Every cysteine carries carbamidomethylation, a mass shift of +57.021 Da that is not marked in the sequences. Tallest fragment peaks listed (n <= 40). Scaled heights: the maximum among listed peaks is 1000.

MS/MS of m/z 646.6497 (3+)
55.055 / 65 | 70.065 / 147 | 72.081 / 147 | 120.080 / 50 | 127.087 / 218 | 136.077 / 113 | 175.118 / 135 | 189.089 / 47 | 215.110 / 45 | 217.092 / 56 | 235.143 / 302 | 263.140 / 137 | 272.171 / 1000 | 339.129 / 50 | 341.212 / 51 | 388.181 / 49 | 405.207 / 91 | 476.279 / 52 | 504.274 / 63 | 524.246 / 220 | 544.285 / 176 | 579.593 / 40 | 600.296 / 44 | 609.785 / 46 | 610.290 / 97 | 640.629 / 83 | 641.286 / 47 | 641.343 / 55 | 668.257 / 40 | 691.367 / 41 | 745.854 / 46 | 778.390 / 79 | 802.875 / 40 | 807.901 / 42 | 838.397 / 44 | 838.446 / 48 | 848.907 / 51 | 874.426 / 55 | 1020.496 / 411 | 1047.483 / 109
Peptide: VYAAVSEK[+43.0058]PGDSFPNASR (confidence 0.80) / other (confidence 0.20)
Assigned peaks: {"imm P": 70.065, "imm V": 72.081, "imm F": 120.080, "imm Y": 136.077, "y1": 175.118, "y4-H2O^2+": 215.110, "a2": 235.143, "b2": 263.140, "int SEK[+43.0058]": 388.181, "b4": 405.207, "b5": 504.274, "y10^2+": 524.246, "y5": 544.285, "y11^2+": 609.785, "y7": 778.390, "y15^2+": 802.875, "y16^2+": 838.397, "b8-NH3": 874.426, "y10": 1047.483}

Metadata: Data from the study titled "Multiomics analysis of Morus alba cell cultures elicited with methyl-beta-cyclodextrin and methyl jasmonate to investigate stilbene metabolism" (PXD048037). Source organism: Morus alba. Experimental condition: material: suspension culture cells; extract: total protein, phenol extraction, tryptic digest. The sample was digested using trypsin. Spectra were acquired by CID fragmentation; the instrument was 6550 iFunnel Q-TOF LC/MS.